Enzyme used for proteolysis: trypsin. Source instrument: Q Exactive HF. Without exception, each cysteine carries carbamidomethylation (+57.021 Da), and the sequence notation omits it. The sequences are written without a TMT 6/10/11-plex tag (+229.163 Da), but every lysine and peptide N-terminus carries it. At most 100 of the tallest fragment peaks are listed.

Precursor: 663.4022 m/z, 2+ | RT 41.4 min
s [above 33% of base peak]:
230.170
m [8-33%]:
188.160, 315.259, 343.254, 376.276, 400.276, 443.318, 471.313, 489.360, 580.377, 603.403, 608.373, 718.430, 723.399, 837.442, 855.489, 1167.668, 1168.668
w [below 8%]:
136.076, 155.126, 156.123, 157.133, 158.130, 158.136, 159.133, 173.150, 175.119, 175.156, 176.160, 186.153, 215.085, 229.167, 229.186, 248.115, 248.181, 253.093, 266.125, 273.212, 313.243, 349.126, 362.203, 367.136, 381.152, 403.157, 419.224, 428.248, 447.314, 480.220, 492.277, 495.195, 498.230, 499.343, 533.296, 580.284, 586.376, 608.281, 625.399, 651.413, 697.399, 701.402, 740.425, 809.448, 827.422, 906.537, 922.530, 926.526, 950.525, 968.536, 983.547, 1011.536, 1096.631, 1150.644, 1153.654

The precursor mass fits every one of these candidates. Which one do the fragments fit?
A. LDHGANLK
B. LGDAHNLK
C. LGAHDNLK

C. Matching b and y ions: 11 for A, 13 for B and 18 for C.

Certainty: very strong, 99%
Peak assignments:
y1 376.276
y2 489.360
y3 603.403
y4 718.430
y5 855.489
y5++ 428.248
y6 926.526
y7 983.547
y7++ 492.277
b1 343.254
b2 400.276
b3 471.313
b4 608.373
b5 723.399
b5++ 362.203
b6 837.442
b6++ 419.224
b7 950.525
y3-NH3 586.376
y4-NH3 701.402
a1 315.259
a3 443.318
a4 580.377
a6 809.448
a7 922.530
internal HD 253.093
internal GAH 266.125
internal HDN 367.136
internal GAHD 381.152
internal HDNL 480.220
cleaved tag 230.170